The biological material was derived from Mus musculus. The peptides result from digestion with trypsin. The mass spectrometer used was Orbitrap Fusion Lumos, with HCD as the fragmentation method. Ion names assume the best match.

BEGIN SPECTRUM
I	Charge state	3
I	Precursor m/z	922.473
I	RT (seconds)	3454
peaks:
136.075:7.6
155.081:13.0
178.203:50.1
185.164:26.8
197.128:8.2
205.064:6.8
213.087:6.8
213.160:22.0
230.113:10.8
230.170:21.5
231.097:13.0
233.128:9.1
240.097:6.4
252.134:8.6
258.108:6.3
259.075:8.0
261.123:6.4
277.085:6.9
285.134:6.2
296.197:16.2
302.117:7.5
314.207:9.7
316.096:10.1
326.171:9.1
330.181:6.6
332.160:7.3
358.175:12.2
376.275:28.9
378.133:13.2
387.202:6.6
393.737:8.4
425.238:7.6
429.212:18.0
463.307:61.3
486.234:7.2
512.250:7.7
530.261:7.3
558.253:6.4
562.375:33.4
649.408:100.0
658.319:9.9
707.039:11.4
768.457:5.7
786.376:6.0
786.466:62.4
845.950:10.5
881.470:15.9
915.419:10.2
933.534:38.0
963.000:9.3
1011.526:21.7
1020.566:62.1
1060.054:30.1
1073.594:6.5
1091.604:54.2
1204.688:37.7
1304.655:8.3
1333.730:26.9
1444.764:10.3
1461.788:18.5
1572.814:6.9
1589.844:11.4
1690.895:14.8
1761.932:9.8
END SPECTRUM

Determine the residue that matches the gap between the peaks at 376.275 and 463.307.
The gap amounts to 87.032; the matching residue is serine (S) at residue mass 87.032.

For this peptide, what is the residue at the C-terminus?
K (lysine).

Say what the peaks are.
* 136.075 = immonium Y
* 155.081 = int. GP
* 185.164 = a2
* 205.064 = int. M[+15.9949]G
* 213.087 = int. TE-H2O
* 213.160 = b2
* 230.113 = int. TQ
* 230.170 = tag ion
* 231.097 = int. TE
* 233.128 = int. PY-CO
* 240.097 = int. QE-H2O
* 252.134 = int. GPP
* 258.108 = int. QE
* 259.075 = int. EM[+15.9949]-H2O
* 261.123 = int. PY
* 277.085 = int. EM[+15.9949]
* 285.134 = int. FH
* 296.197 = b3-H2O
* 302.117 = int. M[+15.9949]GP
* 314.207 = b3
* 332.160 = int. PYA
* 358.175 = int. PPY
* 376.275 = y1
* 378.133 = int. TEM[+15.9949]
* 393.737 = y5^2
* 425.238 = b4-H2O
* 429.212 = int. PPYA
* 463.307 = y2
* 530.261 = int. PPYAT
* 562.375 = y3
* 649.408 = y4
* 658.319 = int. PPYATQ
* 768.457 = y5-H2O
* 786.466 = y5
* 845.950 = y13^2
* 881.470 = y14^2
* 933.534 = y6
* 963.000 = y15^2
* 1011.526 = y16^2
* 1020.566 = y7
* 1060.054 = y17^2
* 1073.594 = y8-H2O
* 1091.604 = y8
* 1204.688 = y9
* 1333.730 = y10
* 1444.764 = y11-NH3
* 1461.788 = y11
* 1572.814 = y12-NH3
* 1589.844 = y12
* 1690.895 = y13
* 1761.932 = y14

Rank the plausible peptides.
* VLTEM[+15.9949]GPPYATQQELASFHSVSK[+229.1629] - 99%